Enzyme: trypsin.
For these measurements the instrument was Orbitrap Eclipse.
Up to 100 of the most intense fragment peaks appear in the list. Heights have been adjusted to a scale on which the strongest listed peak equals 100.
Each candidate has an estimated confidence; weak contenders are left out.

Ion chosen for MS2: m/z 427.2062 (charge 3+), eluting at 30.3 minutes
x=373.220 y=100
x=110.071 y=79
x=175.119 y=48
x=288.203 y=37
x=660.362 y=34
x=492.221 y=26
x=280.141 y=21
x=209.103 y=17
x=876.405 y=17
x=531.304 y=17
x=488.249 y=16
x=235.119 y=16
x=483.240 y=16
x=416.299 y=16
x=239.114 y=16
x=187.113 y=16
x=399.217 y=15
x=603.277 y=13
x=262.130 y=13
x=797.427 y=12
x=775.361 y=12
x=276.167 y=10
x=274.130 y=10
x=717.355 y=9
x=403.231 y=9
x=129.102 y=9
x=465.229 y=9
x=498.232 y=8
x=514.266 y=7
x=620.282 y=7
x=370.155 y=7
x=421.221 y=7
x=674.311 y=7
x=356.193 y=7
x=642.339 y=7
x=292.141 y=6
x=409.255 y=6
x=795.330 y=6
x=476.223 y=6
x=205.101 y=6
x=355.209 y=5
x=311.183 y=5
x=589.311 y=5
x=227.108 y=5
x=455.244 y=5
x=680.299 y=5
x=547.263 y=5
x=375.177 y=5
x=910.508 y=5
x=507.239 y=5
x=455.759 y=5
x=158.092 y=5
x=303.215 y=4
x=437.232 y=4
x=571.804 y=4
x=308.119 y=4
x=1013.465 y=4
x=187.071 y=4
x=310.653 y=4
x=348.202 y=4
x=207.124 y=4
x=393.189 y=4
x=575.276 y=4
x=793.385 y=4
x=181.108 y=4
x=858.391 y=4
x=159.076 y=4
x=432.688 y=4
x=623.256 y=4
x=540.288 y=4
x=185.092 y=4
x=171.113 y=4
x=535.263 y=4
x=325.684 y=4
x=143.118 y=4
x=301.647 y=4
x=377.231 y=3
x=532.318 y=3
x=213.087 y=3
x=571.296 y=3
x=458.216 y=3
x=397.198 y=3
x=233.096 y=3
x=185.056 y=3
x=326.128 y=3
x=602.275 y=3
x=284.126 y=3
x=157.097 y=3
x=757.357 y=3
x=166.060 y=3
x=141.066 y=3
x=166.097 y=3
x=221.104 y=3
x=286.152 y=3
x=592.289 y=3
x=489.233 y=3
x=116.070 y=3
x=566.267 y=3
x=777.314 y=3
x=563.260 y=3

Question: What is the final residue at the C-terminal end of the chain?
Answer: The residue is arginine (R).

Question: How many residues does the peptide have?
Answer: Length: 12 residues.

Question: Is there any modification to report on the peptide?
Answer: No, nothing to report.

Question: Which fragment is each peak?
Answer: 175.119 -> y1 | 288.203 -> y2 | 403.231 -> y3 | 717.355 -> y6 | 209.103 -> b2 | 280.141 -> b3 | 492.221 -> b5 | 563.260 -> b6 | 620.282 -> b7 | 158.092 -> y1-NH3 | 514.266 -> y4-NH3 | 262.130 -> b3-H2O | 602.275 -> b7-H2O | 181.108 -> a2 | 535.263 -> a6 | 592.289 -> a7 | 284.126 -> internal-APD | 110.071 -> Imm-H

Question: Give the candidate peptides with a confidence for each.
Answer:
1. HAAPDAGEQDLR (confidence 99%)
Likely interfering peptide: LGPHTTADDPTR, charge 3, m/z 427.55; its peaks: 171.113 -> b2 | 276.167 -> y2 | 373.220 -> y3 | 488.249 -> y4 | 603.277 -> y5 | 674.311 -> y6 | 775.361 -> y7 | 793.385 -> b8 | 876.405 -> y8 | 1013.465 -> y9